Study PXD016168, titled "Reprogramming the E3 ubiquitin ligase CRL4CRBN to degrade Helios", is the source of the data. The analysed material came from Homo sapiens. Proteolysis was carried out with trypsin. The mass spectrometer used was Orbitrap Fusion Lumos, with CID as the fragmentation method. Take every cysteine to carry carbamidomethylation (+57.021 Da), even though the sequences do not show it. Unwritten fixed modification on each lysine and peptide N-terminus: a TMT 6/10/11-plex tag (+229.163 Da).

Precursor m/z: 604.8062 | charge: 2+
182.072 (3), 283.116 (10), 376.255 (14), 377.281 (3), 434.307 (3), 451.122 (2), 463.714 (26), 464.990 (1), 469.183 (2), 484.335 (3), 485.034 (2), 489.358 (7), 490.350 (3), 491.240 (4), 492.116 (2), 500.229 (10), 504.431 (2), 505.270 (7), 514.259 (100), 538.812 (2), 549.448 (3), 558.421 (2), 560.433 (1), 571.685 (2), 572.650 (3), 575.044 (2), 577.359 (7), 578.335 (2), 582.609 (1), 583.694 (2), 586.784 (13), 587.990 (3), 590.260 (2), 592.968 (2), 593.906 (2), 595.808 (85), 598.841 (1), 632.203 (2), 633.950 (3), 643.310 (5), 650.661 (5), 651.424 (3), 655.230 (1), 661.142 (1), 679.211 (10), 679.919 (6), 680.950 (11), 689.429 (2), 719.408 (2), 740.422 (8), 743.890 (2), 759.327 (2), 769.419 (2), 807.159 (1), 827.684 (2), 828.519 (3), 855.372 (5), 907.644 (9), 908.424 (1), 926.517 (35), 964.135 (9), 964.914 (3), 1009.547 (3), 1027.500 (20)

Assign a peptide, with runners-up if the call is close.
  YALYDATY (99%)

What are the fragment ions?
| m/z | ion |
|---|---|
| 595.808 | precursor-H2O(2+) |
| 926.517 | b6 |
| 1027.500 | b7 |
| 740.422 | b4 |
| 577.359 | b3 |
| 1009.547 | b7-H2O |
| 469.183 | y4 |